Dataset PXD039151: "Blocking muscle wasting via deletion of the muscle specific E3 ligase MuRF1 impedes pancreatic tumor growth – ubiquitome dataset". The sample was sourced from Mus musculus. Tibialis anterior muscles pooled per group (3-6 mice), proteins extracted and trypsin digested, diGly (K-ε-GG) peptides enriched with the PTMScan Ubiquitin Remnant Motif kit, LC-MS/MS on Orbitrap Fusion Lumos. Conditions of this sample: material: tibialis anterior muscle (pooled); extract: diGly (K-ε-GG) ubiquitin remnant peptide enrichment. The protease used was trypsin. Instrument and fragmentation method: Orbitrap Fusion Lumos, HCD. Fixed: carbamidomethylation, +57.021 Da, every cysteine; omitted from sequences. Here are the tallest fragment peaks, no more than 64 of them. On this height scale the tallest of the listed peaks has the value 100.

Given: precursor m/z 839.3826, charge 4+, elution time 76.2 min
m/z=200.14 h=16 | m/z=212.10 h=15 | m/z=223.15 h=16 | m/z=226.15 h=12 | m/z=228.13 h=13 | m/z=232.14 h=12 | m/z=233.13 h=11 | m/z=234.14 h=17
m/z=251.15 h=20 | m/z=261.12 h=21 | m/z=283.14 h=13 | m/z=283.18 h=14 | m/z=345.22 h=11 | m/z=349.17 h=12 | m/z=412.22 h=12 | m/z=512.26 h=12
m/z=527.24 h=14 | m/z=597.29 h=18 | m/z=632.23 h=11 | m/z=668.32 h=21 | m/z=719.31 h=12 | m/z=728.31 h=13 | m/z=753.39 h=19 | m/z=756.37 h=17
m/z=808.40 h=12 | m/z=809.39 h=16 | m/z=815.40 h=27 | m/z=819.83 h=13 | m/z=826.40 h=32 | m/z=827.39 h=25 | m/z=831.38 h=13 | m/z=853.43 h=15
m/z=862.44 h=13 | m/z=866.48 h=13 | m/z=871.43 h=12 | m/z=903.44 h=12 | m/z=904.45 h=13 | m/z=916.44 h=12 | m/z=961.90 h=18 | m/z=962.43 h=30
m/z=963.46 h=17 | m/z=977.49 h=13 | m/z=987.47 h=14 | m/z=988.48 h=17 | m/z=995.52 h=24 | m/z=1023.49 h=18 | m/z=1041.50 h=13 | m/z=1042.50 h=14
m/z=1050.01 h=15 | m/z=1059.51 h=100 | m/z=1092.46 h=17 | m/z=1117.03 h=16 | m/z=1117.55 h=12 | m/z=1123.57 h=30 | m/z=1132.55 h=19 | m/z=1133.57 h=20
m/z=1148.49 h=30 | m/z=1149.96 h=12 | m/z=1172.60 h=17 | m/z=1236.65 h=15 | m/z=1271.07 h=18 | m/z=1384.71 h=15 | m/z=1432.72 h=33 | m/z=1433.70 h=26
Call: DSEHYKAYEDAAEEFHPYIPFFATFDSK
Posterior probability: 90%
Next best: nothing close
Matched intensity: 34% | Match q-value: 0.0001 | Protein: Calsequestrin-1 (Casq1, O09165) | Residues: 190-217 | Species: Mus musculus | Neutral mass: 3353.501 Da
Fragment matches: 234.14 is y2 | 349.17 is y3 | 597.29 is y5 | 668.32 is y6 | 815.40 is y7 | 1059.51 is y9 | 1172.60 is y10 | 1432.72 is y12 | 1023.49 is y17++ | 632.23 is b5 | 819.83 is b14++ | 961.90 is b16++ | 728.31 is b18+++ | 1148.49 is b19++ | 1041.50 is y9-H2O | 1042.50 is y9-NH3 | 1050.01 is y18-H2O++
Probable second peptide in the scan: HLNYVEFTQFLQELQLEHAR (3+, m/z 839.09): 251.15 is b2 | 512.26 is y4 | 756.37 is b6 | 866.48 is y7 | 903.44 is b7 | 1132.55 is b9